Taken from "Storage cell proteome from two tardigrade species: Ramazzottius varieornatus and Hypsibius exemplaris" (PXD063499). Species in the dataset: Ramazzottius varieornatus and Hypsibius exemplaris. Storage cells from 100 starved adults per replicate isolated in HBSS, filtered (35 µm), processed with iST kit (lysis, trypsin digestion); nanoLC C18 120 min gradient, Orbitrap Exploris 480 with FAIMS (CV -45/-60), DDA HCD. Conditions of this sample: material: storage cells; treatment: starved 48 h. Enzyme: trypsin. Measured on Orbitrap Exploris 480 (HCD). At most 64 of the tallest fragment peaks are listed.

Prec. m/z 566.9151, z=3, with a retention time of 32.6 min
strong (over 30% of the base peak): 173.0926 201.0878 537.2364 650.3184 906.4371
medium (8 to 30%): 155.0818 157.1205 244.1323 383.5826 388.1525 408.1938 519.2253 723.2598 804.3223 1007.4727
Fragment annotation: 408.1938 = y3, 537.2364 = y4, 650.3184 = y5, 906.4371 = y8, 1007.4727 = y9, 201.0878 = b2, 244.1323 = y2-NH3, 519.2253 = y4-H2O, 173.0926 = a2
Best hit: AEEGTGM[Oxidation]TGAQIEM[Oxidation]NK
Est. probability: 0.90
Molecular formula: C66H111N19O29S2; Monoisotopic mass: 1697.7237 Da; Share of listed intensity explained: 76%; Cleavages seen: 6 of 15; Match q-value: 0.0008